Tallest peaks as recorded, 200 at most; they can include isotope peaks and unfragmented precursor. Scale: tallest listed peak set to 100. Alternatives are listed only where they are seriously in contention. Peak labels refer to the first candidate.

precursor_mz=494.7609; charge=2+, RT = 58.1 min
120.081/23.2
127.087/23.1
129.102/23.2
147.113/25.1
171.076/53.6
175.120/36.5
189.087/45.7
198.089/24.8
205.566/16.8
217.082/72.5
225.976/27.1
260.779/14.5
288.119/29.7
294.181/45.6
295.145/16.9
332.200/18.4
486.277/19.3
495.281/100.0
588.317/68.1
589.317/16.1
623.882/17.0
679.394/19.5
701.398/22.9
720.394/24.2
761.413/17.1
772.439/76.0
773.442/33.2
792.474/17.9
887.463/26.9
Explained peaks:
120.081,Imm-F
129.102,y1-H2O
147.113,y1
189.087,a2
217.082,b2
288.119,b3
294.181,y2
295.145,internal FF
332.200,internal AIF
588.317,y4
589.317,y4 iso1
701.398,y5
772.439,y6
773.442,y6 iso1
887.463,y7
Best candidate: TDAIFFFK, 0.99
Elemental formula: C50H69N9O12
Calculated mass: 987.5066 Da
Mass error: +0.7 ppm
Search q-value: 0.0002
Residues the ladder does not order: none

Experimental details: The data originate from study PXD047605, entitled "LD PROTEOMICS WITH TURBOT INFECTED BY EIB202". Sample organism: Scophthalmus maximus. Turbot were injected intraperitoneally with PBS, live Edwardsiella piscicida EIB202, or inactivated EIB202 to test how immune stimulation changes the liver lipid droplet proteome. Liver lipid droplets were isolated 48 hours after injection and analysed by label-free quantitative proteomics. Sample conditions: material: liver lipid droplets; time: 48 hours post-injection; treatment: PBS injection (control). Proteins were proteolysed with trypsin. Setup: Q Exactive HF, HCD.